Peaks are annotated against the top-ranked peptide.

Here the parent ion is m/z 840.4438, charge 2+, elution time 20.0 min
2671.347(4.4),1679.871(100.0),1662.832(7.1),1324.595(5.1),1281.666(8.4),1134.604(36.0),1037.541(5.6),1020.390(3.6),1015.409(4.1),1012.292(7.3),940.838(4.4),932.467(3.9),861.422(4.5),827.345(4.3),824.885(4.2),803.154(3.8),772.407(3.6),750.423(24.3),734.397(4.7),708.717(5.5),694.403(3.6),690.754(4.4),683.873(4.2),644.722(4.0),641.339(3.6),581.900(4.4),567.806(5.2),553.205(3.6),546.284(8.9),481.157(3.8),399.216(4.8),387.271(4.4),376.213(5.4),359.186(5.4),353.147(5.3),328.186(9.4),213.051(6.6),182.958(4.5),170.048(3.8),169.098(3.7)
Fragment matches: 387.271 -> y3 +LVR; 750.423 -> y6 +PHE; 1037.541 -> y8 +TW; 1134.604 -> y9 +P; 567.806 -> y9^2; 1281.666 -> y10 +F; 641.339 -> y10^2; 328.186 -> b3 +DVL; 399.216 -> b4 +A; 546.284 -> b5 +F
Ranking:
1. DVLAFPTWPHELVR (confidence 90%)
Mods: none
Formula: C80H118N20O20
Precursor error: -6.0 ppm
Explained intensity: 32%
Bond coverage: 6 of 13
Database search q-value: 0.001
Residues whose order the peaks leave open: D1-L3, T7-W8, P9-E11, L12-R14

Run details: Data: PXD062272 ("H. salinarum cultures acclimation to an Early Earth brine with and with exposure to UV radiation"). Derived from Halobacterium salinarum NRC-1. Cleavage enzyme: trypsin. The measurements were made on maXis.